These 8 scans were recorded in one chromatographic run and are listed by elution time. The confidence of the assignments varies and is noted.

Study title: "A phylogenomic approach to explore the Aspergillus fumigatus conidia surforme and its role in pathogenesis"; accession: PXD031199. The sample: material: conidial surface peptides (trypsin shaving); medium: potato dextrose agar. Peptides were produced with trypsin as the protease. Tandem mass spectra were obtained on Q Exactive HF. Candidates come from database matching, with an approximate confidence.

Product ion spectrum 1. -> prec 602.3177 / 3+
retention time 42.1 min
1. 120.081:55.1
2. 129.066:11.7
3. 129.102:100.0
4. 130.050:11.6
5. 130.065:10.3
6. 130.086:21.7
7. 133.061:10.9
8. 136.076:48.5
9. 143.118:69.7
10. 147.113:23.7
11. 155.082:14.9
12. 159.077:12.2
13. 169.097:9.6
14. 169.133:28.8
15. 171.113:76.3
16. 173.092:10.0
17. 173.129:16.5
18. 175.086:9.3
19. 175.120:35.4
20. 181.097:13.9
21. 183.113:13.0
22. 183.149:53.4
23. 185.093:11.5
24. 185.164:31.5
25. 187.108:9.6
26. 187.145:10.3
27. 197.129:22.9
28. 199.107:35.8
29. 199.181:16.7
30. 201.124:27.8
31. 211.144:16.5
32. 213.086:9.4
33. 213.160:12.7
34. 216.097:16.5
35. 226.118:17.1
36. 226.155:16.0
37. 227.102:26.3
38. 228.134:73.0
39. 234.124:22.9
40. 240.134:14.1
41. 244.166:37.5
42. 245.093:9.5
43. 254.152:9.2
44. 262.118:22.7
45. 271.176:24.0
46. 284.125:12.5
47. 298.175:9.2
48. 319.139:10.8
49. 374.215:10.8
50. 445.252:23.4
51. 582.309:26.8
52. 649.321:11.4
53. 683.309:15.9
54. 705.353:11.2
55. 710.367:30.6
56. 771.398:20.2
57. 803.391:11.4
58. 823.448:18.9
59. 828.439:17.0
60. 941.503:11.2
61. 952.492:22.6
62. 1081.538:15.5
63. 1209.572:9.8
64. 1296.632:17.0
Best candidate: GLGAPLSQEEIQHAQAR
P(correct): 99%
Chemical formula: C76H125N25O26
Matched intensity: 33%
Observed mass: 1803.931 Da
Stretches of unproven order: G1-L2, A4-P5, S7-Q8, Q15-A16
Matched peaks:
1. 120.081:55.1 ?
2. 129.066:11.7 ?
3. 129.102:100.0 ?
4. 130.050:11.6 ?
5. 130.065:10.3 ?
6. 130.086:21.7 ?
7. 133.061:10.9 ?
8. 136.076:48.5 ?
9. 143.118:69.7 a2
10. 147.113:23.7 ?
11. 155.082:14.9 ?
12. 159.077:12.2 ?
13. 169.097:9.6 ?
14. 169.133:28.8 ?
15. 171.113:76.3 b2
16. 173.092:10.0 ?
17. 173.129:16.5 ?
18. 175.086:9.3 ?
19. 175.120:35.4 y1
20. 181.097:13.9 ?
21. 183.113:13.0 ?
22. 183.149:53.4 ?
23. 185.093:11.5 ?
24. 185.164:31.5 ?
25. 187.108:9.6 ?
26. 187.145:10.3 ?
27. 197.129:22.9 ?
28. 199.107:35.8 ?
29. 199.181:16.7 ?
30. 201.124:27.8 ?
31. 211.144:16.5 ?
32. 213.086:9.4 ?
33. 213.160:12.7 ?
34. 216.097:16.5 ?
35. 226.118:17.1 int. GAP
36. 226.155:16.0 ?
37. 227.102:26.3 ?
38. 228.134:73.0 b3
39. 234.124:22.9 ?
40. 240.134:14.1 ?
41. 244.166:37.5 ?
42. 245.093:9.5 ?
43. 254.152:9.2 ?
44. 262.118:22.7 ?
45. 271.176:24.0 ?
46. 284.125:12.5 ?
47. 298.175:9.2 int. PLS
48. 319.139:10.8 ?
49. 374.215:10.8 y3
50. 445.252:23.4 y4
51. 582.309:26.8 y5
52. 649.321:11.4 ?
53. 683.309:15.9 ?
54. 705.353:11.2 y12²⁺
55. 710.367:30.6 y6
56. 771.398:20.2 b15-H2O²⁺
57. 803.391:11.4 ?
58. 823.448:18.9 y7
59. 828.439:17.0 ?
60. 941.503:11.2 ?
61. 952.492:22.6 y8
62. 1081.538:15.5 y9
63. 1209.572:9.8 ?
64. 1296.632:17.0 y11

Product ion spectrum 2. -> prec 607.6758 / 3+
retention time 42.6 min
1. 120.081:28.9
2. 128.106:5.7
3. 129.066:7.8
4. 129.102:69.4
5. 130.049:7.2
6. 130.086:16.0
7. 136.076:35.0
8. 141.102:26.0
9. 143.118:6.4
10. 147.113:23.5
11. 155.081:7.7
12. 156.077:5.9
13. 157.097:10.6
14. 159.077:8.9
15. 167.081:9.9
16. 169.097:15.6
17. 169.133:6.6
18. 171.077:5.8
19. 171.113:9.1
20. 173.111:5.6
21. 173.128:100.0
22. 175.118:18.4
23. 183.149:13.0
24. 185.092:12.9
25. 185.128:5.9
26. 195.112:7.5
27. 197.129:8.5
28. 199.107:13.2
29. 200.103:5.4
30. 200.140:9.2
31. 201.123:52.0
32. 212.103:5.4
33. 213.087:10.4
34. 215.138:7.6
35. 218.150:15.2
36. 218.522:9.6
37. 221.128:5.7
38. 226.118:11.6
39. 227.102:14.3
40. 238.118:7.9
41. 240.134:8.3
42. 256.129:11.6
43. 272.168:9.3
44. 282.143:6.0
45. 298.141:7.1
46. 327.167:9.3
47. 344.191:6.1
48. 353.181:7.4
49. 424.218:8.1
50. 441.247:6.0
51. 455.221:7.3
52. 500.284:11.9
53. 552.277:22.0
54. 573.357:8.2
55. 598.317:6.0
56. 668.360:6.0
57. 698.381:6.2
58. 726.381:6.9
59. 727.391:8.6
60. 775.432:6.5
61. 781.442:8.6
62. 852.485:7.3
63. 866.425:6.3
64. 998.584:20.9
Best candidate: TVAPPSAAQPEAKEILAK
P(correct): 90%
Chemical formula: C81H137N21O26
Matched intensity: 48%
Observed mass: 1820.006 Da
Stretches of unproven order: T1-V2, P4-Q9, P10-K13, E14-L16
Matched peaks:
1. 120.081:28.9 ?
2. 128.106:5.7 ?
3. 129.066:7.8 ?
4. 129.102:69.4 y1-H2O
5. 130.049:7.2 ?
6. 130.086:16.0 y1-NH3
7. 136.076:35.0 ?
8. 141.102:26.0 ?
9. 143.118:6.4 ?
10. 147.113:23.5 y1
11. 155.081:7.7 ?
12. 156.077:5.9 ?
13. 157.097:10.6 ?
14. 159.077:8.9 ?
15. 167.081:9.9 ?
16. 169.097:15.6 ?
17. 169.133:6.6 ?
18. 171.077:5.8 ?
19. 171.113:9.1 ?
20. 173.111:5.6 ?
21. 173.128:100.0 a2
22. 175.118:18.4 ?
23. 183.149:13.0 ?
24. 185.092:12.9 ?
25. 185.128:5.9 ?
26. 195.112:7.5 ?
27. 197.129:8.5 ?
28. 199.107:13.2 ?
29. 200.103:5.4 ?
30. 200.140:9.2 y2-H2O
31. 201.123:52.0 b2
32. 212.103:5.4 ?
33. 213.087:10.4 ?
34. 215.138:7.6 ?
35. 218.150:15.2 y2
36. 218.522:9.6 ?
37. 221.128:5.7 ?
38. 226.118:11.6 ?
39. 227.102:14.3 ?
40. 238.118:7.9 int. PSA-H2O
41. 240.134:8.3 ?
42. 256.129:11.6 int. PSA
43. 272.168:9.3 ?
44. 282.143:6.0 int. PPS
45. 298.141:7.1 int. PEA
46. 327.167:9.3 int. PSAA
47. 344.191:6.1 ?
48. 353.181:7.4 int. APPS
49. 424.218:8.1 int. PPSAA
50. 441.247:6.0 ?
51. 455.221:7.3 int. PSAAQ
52. 500.284:11.9 ?
53. 552.277:22.0 int. PPSAAQ
54. 573.357:8.2 y5
55. 598.317:6.0 ?
56. 668.360:6.0 int. PEAKEI
57. 698.381:6.2 ?
58. 726.381:6.9 ?
59. 727.391:8.6 ?
60. 775.432:6.5 y15²⁺
61. 781.442:8.6 ?
62. 852.485:7.3 ?
63. 866.425:6.3 ?
64. 998.584:20.9 y9

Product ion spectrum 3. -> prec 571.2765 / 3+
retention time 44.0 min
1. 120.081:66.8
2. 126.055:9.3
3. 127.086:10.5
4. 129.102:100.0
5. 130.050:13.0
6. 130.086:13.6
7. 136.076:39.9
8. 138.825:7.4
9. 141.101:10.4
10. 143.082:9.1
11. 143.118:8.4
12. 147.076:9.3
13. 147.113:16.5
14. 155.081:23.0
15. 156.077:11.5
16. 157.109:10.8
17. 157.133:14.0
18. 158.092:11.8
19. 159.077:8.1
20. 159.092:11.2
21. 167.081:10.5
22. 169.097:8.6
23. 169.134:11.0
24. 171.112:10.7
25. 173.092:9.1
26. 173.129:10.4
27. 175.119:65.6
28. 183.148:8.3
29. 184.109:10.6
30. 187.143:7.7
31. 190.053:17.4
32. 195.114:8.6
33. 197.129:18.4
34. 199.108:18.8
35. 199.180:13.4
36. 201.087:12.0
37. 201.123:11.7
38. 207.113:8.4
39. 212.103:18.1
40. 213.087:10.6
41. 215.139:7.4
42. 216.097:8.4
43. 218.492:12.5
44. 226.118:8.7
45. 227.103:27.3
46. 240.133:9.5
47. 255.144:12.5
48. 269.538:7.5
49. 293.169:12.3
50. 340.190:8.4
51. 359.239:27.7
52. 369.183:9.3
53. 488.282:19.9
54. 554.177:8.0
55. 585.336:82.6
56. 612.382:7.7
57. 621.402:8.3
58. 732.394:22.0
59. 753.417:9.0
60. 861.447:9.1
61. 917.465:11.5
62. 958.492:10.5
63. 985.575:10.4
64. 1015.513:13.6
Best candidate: [+42.0106]-M[+15.9949]QHNKGPEFPELAR
P(correct): 99%
Chemical formula: C74H114N22O23S
Matched intensity: 35%
Protein match: Uncharacterized protein (NFIA_103160, A1CW26)
Location: 1-14
Observed mass: 1710.808 Da
Stretches of unproven order: Q2-K5, L12-A13
Matched peaks:
1. 120.081:66.8 immonium F
2. 126.055:9.3 ?
3. 127.086:10.5 ?
4. 129.102:100.0 ?
5. 130.050:13.0 ?
6. 130.086:13.6 ?
7. 136.076:39.9 ?
8. 138.825:7.4 ?
9. 141.101:10.4 ?
10. 143.082:9.1 ?
11. 143.118:8.4 ?
12. 147.076:9.3 ?
13. 147.113:16.5 ?
14. 155.081:23.0 ?
15. 156.077:11.5 ?
16. 157.109:10.8 y1-H2O
17. 157.133:14.0 ?
18. 158.092:11.8 y1-NH3
19. 159.077:8.1 ?
20. 159.092:11.2 ?
21. 167.081:10.5 ?
22. 169.097:8.6 ?
23. 169.134:11.0 ?
24. 171.112:10.7 ?
25. 173.092:9.1 ?
26. 173.129:10.4 ?
27. 175.119:65.6 y1
28. 183.148:8.3 ?
29. 184.109:10.6 ?
30. 187.143:7.7 ?
31. 190.053:17.4 b1
32. 195.114:8.6 ?
33. 197.129:18.4 ?
34. 199.108:18.8 ?
35. 199.180:13.4 ?
36. 201.087:12.0 ?
37. 201.123:11.7 ?
38. 207.113:8.4 ?
39. 212.103:18.1 ?
40. 213.087:10.6 ?
41. 215.139:7.4 ?
42. 216.097:8.4 ?
43. 218.492:12.5 ?
44. 226.118:8.7 ?
45. 227.103:27.3 ?
46. 240.133:9.5 ?
47. 255.144:12.5 ?
48. 269.538:7.5 ?
49. 293.169:12.3 y5²⁺
50. 340.190:8.4 ?
51. 359.239:27.7 y3
52. 369.183:9.3 ?
53. 488.282:19.9 y4
54. 554.177:8.0 ?
55. 585.336:82.6 y5
56. 612.382:7.7 ?
57. 621.402:8.3 ?
58. 732.394:22.0 y6
59. 753.417:9.0 ?
60. 861.447:9.1 y7
61. 917.465:11.5 ?
62. 958.492:10.5 y8
63. 985.575:10.4 ?
64. 1015.513:13.6 y9

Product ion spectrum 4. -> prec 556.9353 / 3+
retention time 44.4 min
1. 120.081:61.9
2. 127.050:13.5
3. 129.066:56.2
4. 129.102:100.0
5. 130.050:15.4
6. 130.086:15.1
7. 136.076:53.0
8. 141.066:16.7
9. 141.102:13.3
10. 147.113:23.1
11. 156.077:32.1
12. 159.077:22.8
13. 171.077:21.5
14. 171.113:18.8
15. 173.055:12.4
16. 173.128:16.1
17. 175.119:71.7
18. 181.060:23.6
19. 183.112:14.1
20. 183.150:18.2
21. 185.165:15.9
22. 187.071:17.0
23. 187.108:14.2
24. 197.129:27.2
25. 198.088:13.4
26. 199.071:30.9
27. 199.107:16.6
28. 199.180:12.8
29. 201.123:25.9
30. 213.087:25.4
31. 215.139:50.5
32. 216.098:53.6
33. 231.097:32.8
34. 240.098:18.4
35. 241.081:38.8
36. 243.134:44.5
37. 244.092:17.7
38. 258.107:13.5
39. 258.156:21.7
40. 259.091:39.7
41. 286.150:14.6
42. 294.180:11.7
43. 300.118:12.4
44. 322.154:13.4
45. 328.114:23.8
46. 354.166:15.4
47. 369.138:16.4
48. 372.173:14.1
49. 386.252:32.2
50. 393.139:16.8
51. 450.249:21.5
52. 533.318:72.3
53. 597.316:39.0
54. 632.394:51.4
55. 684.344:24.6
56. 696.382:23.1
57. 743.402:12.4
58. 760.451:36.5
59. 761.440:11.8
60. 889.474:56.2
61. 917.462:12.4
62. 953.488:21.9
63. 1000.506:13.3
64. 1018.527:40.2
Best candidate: TNEELEEQVFKM[+15.9949]R
P(correct): 99%
Chemical formula: C70H113N19O26S
Matched intensity: 32%
Observed mass: 1667.784 Da
Stretches of unproven order: T1-N2, E3-E6, E7-Q8
Matched peaks:
1. 120.081:61.9 immonium F
2. 127.050:13.5 ?
3. 129.066:56.2 ?
4. 129.102:100.0 ?
5. 130.050:15.4 ?
6. 130.086:15.1 ?
7. 136.076:53.0 ?
8. 141.066:16.7 ?
9. 141.102:13.3 ?
10. 147.113:23.1 ?
11. 156.077:32.1 ?
12. 159.077:22.8 ?
13. 171.077:21.5 ?
14. 171.113:18.8 ?
15. 173.055:12.4 ?
16. 173.128:16.1 ?
17. 175.119:71.7 y1
18. 181.060:23.6 ?
19. 183.112:14.1 ?
20. 183.150:18.2 ?
21. 185.165:15.9 ?
22. 187.071:17.0 ?
23. 187.108:14.2 ?
24. 197.129:27.2 ?
25. 198.088:13.4 b2-H2O
26. 199.071:30.9 b2-NH3
27. 199.107:16.6 ?
28. 199.180:12.8 ?
29. 201.123:25.9 ?
30. 213.087:25.4 ?
31. 215.139:50.5 ?
32. 216.098:53.6 b2
33. 231.097:32.8 ?
34. 240.098:18.4 ?
35. 241.081:38.8 ?
36. 243.134:44.5 ?
37. 244.092:17.7 ?
38. 258.107:13.5 ?
39. 258.156:21.7 y2-CH4SO
40. 259.091:39.7 ?
41. 286.150:14.6 ?
42. 294.180:11.7 ?
43. 300.118:12.4 ?
44. 322.154:13.4 y2
45. 328.114:23.8 b3-NH3
46. 354.166:15.4 int. EEL-H2O
47. 369.138:16.4 ?
48. 372.173:14.1 int. EEL
49. 386.252:32.2 y3-CH4SO
50. 393.139:16.8 ?
51. 450.249:21.5 y3
52. 533.318:72.3 y4-CH4SO
53. 597.316:39.0 y4
54. 632.394:51.4 ?
55. 684.344:24.6 ?
56. 696.382:23.1 y5
57. 743.402:12.4 ?
58. 760.451:36.5 ?
59. 761.440:11.8 ?
60. 889.474:56.2 ?
61. 917.462:12.4 ?
62. 953.488:21.9 y7
63. 1000.506:13.3 ?
64. 1018.527:40.2 y8-CH4SO

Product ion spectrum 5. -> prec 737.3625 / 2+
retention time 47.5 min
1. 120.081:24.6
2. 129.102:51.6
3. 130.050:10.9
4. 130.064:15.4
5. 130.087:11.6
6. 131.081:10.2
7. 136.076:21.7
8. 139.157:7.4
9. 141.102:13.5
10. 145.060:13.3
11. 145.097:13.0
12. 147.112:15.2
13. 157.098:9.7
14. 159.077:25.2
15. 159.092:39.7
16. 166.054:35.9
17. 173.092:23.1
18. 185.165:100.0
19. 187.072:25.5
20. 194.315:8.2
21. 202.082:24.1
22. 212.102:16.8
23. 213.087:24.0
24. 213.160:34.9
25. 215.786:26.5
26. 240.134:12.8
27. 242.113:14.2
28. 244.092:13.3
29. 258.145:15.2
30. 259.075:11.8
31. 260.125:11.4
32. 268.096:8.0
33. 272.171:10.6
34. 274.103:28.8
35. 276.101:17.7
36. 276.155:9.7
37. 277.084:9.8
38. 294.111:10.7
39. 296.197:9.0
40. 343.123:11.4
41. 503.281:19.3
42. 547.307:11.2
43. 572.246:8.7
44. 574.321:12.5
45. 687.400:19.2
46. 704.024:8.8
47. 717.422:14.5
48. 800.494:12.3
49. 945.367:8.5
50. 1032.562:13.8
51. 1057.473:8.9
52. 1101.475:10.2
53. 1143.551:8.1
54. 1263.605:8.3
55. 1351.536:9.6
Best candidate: SGGEGGNDILANIEK
P(correct): 99%
Chemical formula: C60H100N18O25
Matched intensity: 21%
Observed mass: 1472.710 Da
Stretches of unproven order: S1-G2, E4-D8, N12-I13
Matched peaks:
1. 120.081:24.6 ?
2. 129.102:51.6 y1-H2O
3. 130.050:10.9 ?
4. 130.064:15.4 ?
5. 130.087:11.6 y1-NH3
6. 131.081:10.2 ?
7. 136.076:21.7 ?
8. 139.157:7.4 ?
9. 141.102:13.5 ?
10. 145.060:13.3 b2
11. 145.097:13.0 ?
12. 147.112:15.2 y1
13. 157.098:9.7 ?
14. 159.077:25.2 ?
15. 159.092:39.7 ?
16. 166.054:35.9 ?
17. 173.092:23.1 ?
18. 185.165:100.0 ?
19. 187.072:25.5 ?
20. 194.315:8.2 ?
21. 202.082:24.1 b3
22. 212.102:16.8 ?
23. 213.087:24.0 ?
24. 213.160:34.9 ?
25. 215.786:26.5 ?
26. 240.134:12.8 ?
27. 242.113:14.2 ?
28. 244.092:13.3 ?
29. 258.145:15.2 y2-H2O
30. 259.075:11.8 ?
31. 260.125:11.4 ?
32. 268.096:8.0 ?
33. 272.171:10.6 ?
34. 274.103:28.8 ?
35. 276.101:17.7 ?
36. 276.155:9.7 y2
37. 277.084:9.8 ?
38. 294.111:10.7 ?
39. 296.197:9.0 ?
40. 343.123:11.4 ?
41. 503.281:19.3 y4
42. 547.307:11.2 ?
43. 572.246:8.7 ?
44. 574.321:12.5 y5
45. 687.400:19.2 y6
46. 704.024:8.8 ?
47. 717.422:14.5 ?
48. 800.494:12.3 y7
49. 945.367:8.5 ?
50. 1032.562:13.8 ?
51. 1057.473:8.9 ?
52. 1101.475:10.2 ?
53. 1143.551:8.1 ?
54. 1263.605:8.3 ?
55. 1351.536:9.6 ?

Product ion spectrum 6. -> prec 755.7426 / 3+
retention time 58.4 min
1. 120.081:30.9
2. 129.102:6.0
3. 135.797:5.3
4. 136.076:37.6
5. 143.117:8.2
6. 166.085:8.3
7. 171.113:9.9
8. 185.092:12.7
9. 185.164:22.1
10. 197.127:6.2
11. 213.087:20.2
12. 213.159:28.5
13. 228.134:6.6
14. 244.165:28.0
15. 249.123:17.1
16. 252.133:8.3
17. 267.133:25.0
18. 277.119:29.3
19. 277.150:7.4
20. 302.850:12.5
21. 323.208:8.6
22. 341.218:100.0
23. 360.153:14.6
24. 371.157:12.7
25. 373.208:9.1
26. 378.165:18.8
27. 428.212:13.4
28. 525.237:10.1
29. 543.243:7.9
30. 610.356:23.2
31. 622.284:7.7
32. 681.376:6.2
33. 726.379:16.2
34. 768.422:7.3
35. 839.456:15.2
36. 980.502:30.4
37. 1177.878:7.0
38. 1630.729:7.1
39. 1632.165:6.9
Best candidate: VAGAEVAQLYLGLPDSAPATPPK
P(correct): 45%
Other candidates: VAGAEVAQLYIGLPDSAPATPPK (prob. 45%)
The sequence fits with Ile and with Leu.
Observed mass: 2264.206 Da
Matched peaks for the leading candidate:
1. 120.081:30.9 ?
2. 129.102:6.0 y1-H2O
3. 135.797:5.3 ?
4. 136.076:37.6 immonium Y
5. 143.117:8.2 a2
6. 166.085:8.3 ?
7. 171.113:9.9 b2
8. 185.092:12.7 int. PD-CO
9. 185.164:22.1 ?
10. 197.127:6.2 ?
11. 213.087:20.2 int. PD
12. 213.159:28.5 ?
13. 228.134:6.6 b3
14. 244.165:28.0 y2
15. 249.123:17.1 ?
16. 252.133:8.3 ?
17. 267.133:25.0 ?
18. 277.119:29.3 ?
19. 277.150:7.4 ?
20. 302.850:12.5 ?
21. 323.208:8.6 y3-H2O
22. 341.218:100.0 y3
23. 360.153:14.6 ?
24. 371.157:12.7 int. PDSA
25. 373.208:9.1 ?
26. 378.165:18.8 ?
27. 428.212:13.4 b5
28. 525.237:10.1 ?
29. 543.243:7.9 ?
30. 610.356:23.2 y6
31. 622.284:7.7 ?
32. 681.376:6.2 ?
33. 726.379:16.2 b8
34. 768.422:7.3 y8
35. 839.456:15.2 b9
36. 980.502:30.4 y10
37. 1177.878:7.0 ?
38. 1630.729:7.1 ?
39. 1632.165:6.9 ?

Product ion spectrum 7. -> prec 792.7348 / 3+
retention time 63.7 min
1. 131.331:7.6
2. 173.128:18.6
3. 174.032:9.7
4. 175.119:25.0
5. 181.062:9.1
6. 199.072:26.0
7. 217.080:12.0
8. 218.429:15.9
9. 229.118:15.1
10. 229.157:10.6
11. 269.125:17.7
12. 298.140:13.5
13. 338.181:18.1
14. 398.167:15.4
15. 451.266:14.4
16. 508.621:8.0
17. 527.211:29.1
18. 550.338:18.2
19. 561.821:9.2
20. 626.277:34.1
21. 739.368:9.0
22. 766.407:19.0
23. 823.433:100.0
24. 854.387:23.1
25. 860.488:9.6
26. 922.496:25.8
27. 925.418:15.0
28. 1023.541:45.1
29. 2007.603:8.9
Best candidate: ESVPGNEEVIDAITVGSEVLYR
P(correct): 90%
Chemical formula: C103H166N26O38
Matched intensity: 74%
Observed mass: 2375.183 Da
Stretches of unproven order: E1-S2, V3-I13, S17-E18
Matched peaks:
1. 131.331:7.6 ?
2. 173.128:18.6 ?
3. 174.032:9.7 ?
4. 175.119:25.0 y1
5. 181.062:9.1 ?
6. 199.072:26.0 b2-H2O
7. 217.080:12.0 b2
8. 218.429:15.9 ?
9. 229.118:15.1 int. EV
10. 229.157:10.6 ?
11. 269.125:17.7 int. PGN
12. 298.140:13.5 b3-H2O
13. 338.181:18.1 y2
14. 398.167:15.4 int. PGNE
15. 451.266:14.4 y3
16. 508.621:8.0 ?
17. 527.211:29.1 int. PGNEE
18. 550.338:18.2 y4
19. 561.821:9.2 ?
20. 626.277:34.1 int. PGNEEV
21. 739.368:9.0 ?
22. 766.407:19.0 y6
23. 823.433:100.0 y7
24. 854.387:23.1 ?
25. 860.488:9.6 ?
26. 922.496:25.8 y8
27. 925.418:15.0 ?
28. 1023.541:45.1 y9
29. 2007.603:8.9 ?

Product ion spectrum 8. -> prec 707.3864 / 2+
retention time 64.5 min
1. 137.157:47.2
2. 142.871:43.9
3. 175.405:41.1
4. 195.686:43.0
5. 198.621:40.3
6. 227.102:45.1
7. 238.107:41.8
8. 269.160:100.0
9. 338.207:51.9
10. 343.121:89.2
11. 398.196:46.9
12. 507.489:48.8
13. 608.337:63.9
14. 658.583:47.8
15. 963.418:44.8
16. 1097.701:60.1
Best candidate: [-17.0265]-QILLPEEPIEHI
P(correct): 90%
Chemical formula: C66H104N14O20
Matched intensity: 31%
Observed mass: 1412.758 Da
Stretches of unproven order: Q1-L3, L4-E7, P8-I9, H11-I12
Matched peaks:
1. 137.157:47.2 ?
2. 142.871:43.9 ?
3. 175.405:41.1 ?
4. 195.686:43.0 ?
5. 198.621:40.3 ?
6. 227.102:45.1 ?
7. 238.107:41.8 ?
8. 269.160:100.0 y2
9. 338.207:51.9 b3
10. 343.121:89.2 ?
11. 398.196:46.9 y3
12. 507.489:48.8 ?
13. 608.337:63.9 y5
14. 658.583:47.8 ?
15. 963.418:44.8 ?
16. 1097.701:60.1 ?